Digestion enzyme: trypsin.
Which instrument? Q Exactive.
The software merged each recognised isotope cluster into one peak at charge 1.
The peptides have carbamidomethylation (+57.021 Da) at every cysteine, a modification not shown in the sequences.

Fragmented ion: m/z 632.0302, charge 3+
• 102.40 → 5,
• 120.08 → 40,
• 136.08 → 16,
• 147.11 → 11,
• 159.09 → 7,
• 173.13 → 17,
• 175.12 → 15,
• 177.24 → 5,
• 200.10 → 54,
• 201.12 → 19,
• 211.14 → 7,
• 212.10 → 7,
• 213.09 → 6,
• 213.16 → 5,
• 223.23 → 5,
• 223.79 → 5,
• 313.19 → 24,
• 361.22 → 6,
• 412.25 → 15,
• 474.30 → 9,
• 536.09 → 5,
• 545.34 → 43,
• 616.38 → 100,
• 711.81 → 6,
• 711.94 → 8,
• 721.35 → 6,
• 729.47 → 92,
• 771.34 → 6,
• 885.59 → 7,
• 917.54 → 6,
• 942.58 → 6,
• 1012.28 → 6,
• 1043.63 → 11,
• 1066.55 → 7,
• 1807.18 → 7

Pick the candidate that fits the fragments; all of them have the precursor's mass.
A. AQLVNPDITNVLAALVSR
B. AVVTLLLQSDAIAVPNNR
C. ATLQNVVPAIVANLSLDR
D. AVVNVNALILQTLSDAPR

Option A. Matching b and y ions: 12 for A, 1 for B, 1 for C and 1 for D.

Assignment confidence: 0.99
Fragment matches:
mz,ion
616.38,y(6)
729.47,y(7)
200.10,b(2)
545.34,y(5)
313.19,b(3)
412.25,b(4)
175.12,y(1)
1043.63,y(10)
474.30,y(4)
1066.55,b(10)
212.10,internal-NP
721.35,b(7)-NH3
942.58,y(9)
213.09,internal-PD
361.22,y(3)
213.16,internal-LV